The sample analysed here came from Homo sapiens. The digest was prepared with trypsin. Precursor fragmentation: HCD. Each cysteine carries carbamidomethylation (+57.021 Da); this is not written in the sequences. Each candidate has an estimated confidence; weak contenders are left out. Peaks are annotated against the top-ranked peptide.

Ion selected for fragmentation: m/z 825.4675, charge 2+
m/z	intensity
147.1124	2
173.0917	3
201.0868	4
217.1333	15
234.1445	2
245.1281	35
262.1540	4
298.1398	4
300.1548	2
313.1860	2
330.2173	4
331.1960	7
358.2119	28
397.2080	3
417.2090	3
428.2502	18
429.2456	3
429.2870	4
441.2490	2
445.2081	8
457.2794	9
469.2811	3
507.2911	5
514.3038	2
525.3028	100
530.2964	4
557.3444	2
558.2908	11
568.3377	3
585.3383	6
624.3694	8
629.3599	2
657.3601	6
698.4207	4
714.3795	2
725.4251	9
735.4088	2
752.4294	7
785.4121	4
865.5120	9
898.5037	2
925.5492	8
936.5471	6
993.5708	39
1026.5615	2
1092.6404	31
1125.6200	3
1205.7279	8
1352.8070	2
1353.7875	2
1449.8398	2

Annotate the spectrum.
  147.1124 y1
  234.1445 y2
  331.1960 y3
  428.2502 y4
  525.3028 y5
  624.3694 y6
  752.4294 y7
  865.5120 y8
  936.5471 y9
  993.5708 y10
  1092.6404 y11
  1205.7279 y12
  1449.8398 y14
  725.4251 y14++
  201.0868 b2
  298.1398 b3
  445.2081 b4
  558.2908 b5
  657.3601 b6
  714.3795 b7
  785.4121 b8
  898.5037 b9
  1026.5615 b10
  1125.6200 b11
  313.1860 y3-H2O
  507.2911 y5-H2O
  735.4088 y7-NH3
  173.0917 a2
  530.2964 a5
  217.1333 internal PF-CO
  245.1281 internal PF
  358.2119 internal PFI
  457.2794 internal PFIV
  514.3038 internal PFIVG
  585.3383 internal PFIVGA

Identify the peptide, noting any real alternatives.
1) AEPFIVGALQVPPPSK, very high

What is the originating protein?
TBCC domain-containing protein 1 (TBCCD1, Q9NVR7), residues 12 to 27.

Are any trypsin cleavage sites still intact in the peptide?
Missed cleavages: none.

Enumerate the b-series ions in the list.
b2, b3, b4, b5, b6, b7, b8, b9, b10 and b11.

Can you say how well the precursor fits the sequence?
Calculation gives m/z 825.4667, hence an error of +1.0 ppm.